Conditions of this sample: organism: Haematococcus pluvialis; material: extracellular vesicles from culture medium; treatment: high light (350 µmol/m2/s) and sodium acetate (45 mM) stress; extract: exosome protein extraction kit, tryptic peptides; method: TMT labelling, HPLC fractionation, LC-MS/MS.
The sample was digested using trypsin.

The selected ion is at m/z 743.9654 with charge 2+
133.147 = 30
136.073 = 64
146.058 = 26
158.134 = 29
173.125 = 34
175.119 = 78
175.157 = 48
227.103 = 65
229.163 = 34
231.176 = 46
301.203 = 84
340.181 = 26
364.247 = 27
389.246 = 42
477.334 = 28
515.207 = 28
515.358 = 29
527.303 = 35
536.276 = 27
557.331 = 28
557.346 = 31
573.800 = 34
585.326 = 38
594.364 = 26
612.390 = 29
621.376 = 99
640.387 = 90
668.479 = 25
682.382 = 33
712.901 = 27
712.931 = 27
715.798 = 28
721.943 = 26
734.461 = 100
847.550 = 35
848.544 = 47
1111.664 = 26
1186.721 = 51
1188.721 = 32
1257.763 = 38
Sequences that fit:
  (tmt)-APEILLGSTK(tmt) | 99%
Monoisotopic mass: 1485.9172 Da; Precursor error: -0.7 ppm; Matched intensity: 36%; Order taken from the database: P2-E3, G7-T9
Peaks accounted for: b1 301.203; b3 527.303; a4 612.390; y4 621.376; b4 640.387; y5 734.461; y6 847.550; b6-H2O 848.544; b9 1111.664; y9 1186.721